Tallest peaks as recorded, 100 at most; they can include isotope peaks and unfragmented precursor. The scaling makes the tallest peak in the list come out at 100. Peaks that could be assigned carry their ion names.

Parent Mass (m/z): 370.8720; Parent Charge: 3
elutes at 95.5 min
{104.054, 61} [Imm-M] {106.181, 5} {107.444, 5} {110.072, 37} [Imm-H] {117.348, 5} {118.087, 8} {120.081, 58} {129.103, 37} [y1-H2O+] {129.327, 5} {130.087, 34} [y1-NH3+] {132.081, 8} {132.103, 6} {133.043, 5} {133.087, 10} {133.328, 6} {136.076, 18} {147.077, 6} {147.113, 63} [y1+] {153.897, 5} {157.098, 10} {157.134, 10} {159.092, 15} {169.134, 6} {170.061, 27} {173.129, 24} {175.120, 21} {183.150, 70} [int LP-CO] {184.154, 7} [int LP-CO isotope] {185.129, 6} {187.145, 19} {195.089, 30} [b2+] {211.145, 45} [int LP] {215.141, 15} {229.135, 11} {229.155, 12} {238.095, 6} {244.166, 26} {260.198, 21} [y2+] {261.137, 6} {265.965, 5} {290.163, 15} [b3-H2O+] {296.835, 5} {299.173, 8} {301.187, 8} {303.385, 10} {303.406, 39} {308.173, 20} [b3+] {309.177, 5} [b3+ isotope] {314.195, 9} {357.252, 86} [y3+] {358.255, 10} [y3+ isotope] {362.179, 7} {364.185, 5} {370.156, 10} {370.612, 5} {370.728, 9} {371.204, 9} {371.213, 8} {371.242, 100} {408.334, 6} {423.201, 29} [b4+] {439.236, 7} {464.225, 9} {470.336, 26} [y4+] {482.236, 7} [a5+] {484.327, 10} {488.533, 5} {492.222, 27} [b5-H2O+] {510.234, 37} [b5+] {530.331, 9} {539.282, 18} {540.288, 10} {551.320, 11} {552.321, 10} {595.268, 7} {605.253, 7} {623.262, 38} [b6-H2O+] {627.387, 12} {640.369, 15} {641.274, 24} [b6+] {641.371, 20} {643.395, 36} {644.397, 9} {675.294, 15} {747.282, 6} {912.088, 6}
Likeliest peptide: HGLDSMLPIK
Confidence in the match: almost certain, 99%
Chemical formula: C49H83N13O14S; Calculated mass: 1109.5903 Da; Precursor error: +3.5 ppm; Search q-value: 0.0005; From protein: Dipeptidase B, isoform A (Dip-B, Q9VFQ9); Taxon: Drosophila melanogaster; Observed mass: 1109.594 Da; Order not shown by the fragments: H1-G2

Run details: The material is from Drosophila melanogaster. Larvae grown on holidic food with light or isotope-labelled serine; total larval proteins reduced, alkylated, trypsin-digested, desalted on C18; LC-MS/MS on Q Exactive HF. The sample was digested using trypsin. The technique used to fragment the peptides was HCD.